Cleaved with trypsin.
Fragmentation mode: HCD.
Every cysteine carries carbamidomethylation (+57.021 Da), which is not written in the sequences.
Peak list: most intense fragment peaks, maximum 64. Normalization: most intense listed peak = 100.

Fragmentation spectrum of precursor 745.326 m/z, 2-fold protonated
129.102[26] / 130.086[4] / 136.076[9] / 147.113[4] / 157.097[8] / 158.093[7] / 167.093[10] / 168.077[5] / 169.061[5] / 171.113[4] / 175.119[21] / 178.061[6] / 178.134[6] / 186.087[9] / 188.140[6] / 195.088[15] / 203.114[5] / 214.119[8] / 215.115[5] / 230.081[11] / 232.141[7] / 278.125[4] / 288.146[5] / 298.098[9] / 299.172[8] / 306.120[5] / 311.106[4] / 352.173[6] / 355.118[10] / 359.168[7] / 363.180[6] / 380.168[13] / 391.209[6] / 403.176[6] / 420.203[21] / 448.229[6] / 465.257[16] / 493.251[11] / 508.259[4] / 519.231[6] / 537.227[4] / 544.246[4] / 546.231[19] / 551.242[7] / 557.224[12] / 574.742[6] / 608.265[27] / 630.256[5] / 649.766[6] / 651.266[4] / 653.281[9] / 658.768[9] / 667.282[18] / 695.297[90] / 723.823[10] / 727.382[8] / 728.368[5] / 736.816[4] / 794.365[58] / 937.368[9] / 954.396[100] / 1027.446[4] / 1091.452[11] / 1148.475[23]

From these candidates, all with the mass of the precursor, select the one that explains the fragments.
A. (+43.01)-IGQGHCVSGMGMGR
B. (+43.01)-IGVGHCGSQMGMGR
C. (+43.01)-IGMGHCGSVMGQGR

(A)

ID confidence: near certain
Ions assigned:
954.396 y9
695.297 y7
794.365 y8
608.265 y6
129.102 a1
1148.475 y11
175.119 y1
420.203 y4
546.231 y10²⁺
667.282 y13²⁺
195.088 internal-GH
380.168 internal-GQGH
1091.452 y10
355.118 internal-GHC
167.093 internal-GH-CO
186.087 internal-GQ
937.368 y9-NH3
298.098 internal-HC
658.768 y13-NH3²⁺
214.119 b2
157.097 b1
232.141 y2
158.093 y1-NH3
551.242 y5
363.180 y3
403.176 y4-NH3
519.231 b5-NH3
574.742 y11²⁺
215.115 y2-NH3
630.256 y12-NH3²⁺
537.227 y10-H2O²⁺
736.816 prec-NH3²⁺